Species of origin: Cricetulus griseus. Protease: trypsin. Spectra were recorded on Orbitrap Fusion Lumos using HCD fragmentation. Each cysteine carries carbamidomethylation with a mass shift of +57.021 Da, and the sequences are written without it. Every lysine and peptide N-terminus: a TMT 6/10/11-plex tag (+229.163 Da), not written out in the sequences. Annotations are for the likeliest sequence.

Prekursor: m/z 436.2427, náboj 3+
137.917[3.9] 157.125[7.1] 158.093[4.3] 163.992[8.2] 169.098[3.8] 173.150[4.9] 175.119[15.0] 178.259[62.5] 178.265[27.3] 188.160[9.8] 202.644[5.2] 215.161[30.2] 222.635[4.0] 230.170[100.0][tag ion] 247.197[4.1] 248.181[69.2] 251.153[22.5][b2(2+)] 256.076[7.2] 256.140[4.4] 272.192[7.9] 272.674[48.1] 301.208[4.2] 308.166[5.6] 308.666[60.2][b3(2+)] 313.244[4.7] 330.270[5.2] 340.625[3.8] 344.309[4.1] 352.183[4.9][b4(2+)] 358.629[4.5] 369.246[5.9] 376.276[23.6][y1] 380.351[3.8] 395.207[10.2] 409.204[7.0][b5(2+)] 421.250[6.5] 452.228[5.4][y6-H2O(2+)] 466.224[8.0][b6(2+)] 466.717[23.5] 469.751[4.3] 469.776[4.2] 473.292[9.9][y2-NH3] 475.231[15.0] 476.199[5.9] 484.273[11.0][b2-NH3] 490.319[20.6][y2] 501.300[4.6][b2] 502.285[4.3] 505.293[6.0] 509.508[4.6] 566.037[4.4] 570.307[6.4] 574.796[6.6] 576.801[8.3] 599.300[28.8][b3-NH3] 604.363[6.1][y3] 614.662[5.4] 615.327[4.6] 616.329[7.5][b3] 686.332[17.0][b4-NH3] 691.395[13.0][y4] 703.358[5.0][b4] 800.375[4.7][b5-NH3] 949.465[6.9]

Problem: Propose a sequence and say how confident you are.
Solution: RDDSNNK
P(correct): 99%
Close rivals: nothing close